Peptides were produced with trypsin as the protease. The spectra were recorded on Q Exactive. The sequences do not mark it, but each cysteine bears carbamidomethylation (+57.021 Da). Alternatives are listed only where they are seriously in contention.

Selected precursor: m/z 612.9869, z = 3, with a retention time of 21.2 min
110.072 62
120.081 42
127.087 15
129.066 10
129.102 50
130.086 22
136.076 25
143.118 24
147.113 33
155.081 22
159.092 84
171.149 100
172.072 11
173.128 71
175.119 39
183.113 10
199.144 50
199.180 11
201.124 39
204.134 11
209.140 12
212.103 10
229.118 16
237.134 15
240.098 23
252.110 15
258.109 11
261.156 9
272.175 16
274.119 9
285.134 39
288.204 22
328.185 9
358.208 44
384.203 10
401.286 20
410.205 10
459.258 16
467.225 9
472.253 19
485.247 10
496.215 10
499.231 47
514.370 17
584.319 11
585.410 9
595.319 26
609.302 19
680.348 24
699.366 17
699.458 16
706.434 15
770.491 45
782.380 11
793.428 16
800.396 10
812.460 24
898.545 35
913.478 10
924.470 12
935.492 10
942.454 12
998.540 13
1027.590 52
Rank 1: no confident match